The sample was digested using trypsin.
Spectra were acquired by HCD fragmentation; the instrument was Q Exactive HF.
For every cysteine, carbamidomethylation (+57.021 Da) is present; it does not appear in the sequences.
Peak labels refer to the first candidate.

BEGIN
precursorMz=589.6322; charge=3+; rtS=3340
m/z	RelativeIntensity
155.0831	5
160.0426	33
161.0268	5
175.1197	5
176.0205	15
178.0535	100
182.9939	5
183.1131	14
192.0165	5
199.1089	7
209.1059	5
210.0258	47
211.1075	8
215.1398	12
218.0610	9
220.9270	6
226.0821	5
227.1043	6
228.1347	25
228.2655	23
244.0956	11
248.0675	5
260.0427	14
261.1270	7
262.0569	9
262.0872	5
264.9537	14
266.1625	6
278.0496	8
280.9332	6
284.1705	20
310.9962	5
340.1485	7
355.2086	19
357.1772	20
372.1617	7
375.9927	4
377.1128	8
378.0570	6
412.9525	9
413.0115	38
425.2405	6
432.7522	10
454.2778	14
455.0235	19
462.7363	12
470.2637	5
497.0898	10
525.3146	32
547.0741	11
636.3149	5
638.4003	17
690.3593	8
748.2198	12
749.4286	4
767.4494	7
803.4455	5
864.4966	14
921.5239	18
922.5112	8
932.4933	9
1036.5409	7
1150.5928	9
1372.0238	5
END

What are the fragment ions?
211.1075 b2-NH3
228.1347 b2
266.1625 y2-H2O
284.1705 y2
340.1485 b3-NH3
355.2086 y3
357.1772 b3
377.1128 internal M(+15.99)ND
432.7522 y8²⁺
454.2778 y4
470.2637 b4
525.3146 y5
638.4003 y6
749.4286 y7-H2O
767.4494 y7
864.4966 y8
921.5239 y9
1036.5409 y10
1150.5928 y11

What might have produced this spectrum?
1. LNEIM(+15.99)NDGPELAVAHK - 0.99

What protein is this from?
Pheromone-binding protein Gp-9 (DBV15_09922, A0A4V3S9U5, Temnothorax longispinosus), residues 564 to 579.

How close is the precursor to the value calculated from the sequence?
Calculation gives m/z 589.6296, hence an error of +4.5 ppm.

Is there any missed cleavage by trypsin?
No missed sites.

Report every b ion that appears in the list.
b2, b3 and b4.